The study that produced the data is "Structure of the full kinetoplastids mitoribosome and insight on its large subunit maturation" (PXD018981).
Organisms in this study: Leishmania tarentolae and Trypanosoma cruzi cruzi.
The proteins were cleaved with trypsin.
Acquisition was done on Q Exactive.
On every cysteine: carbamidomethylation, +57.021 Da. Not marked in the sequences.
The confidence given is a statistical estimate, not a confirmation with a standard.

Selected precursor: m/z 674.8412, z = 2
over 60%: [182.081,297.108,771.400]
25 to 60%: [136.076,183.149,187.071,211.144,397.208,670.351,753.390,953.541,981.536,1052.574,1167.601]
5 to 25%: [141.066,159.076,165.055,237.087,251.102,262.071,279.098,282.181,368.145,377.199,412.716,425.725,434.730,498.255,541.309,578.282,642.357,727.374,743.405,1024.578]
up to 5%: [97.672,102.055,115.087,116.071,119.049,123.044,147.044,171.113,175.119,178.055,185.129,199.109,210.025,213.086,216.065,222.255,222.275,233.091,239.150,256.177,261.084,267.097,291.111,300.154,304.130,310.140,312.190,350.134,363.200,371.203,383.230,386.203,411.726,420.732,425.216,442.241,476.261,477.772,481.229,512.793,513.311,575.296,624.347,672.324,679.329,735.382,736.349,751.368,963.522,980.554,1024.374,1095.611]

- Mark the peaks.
  * 182.081 = y1+
* 297.108 = y2+
* 368.145 = y3+
* 481.229 = y4+
* 578.282 = y5+
* 679.329 = y6+
* 256.177 = b2+
* 371.203 = b3+
* 442.241 = b4+
* 541.309 = b5+
* 670.351 = b6+
* 771.400 = b7+
* 386.203 = b7++
* 434.730 = b8++
* 981.536 = b9+
* 1052.574 = b10+
* 1167.601 = b11+
* 279.098 = y2-H2O+
* 350.134 = y3-H2O+
* 239.150 = b2-NH3+
* 425.216 = b4-NH3+
* 753.390 = b7-H2O+
* 377.199 = b7-H2O++
* 425.725 = b8-H2O++
* 963.522 = b9-H2O+
* 575.296 = b11-H2O++
* 513.311 = a5+
* 642.357 = a6+
* 743.405 = a7+
* 953.541 = a9+
* 1024.578 = a10+
* 159.076 = int. DA-CO
* 171.113 = int. AV
* 183.149 = int. PI-CO
* 185.129 = int. IA
* 187.071 = int. DA
* 199.109 = int. TP
* 211.144 = int. PI
* 282.181 = int. PIA
* 300.154 = int. AVE
* 312.190 = int. TPI
* 383.230 = int. TPIA
* 397.208 = int. PIAD
* 102.055 = imm E
* 136.076 = imm Y

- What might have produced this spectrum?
  VRDAVETPIADY (prob. 0.99)

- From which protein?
  Uncharacterized protein (LtaPh_2702300, A0A640KIW7, Leishmania tarentolae), residues 176 to 187.

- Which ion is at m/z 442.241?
  The peak at m/z 442.241 comes from b4+, that is, the first 4 residues (VRDA), charge 1+.

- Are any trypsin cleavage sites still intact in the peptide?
  The missed-cleavage count is 1, with no cut after R2.

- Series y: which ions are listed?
  y1, y2, y3, y4, y5 and y6.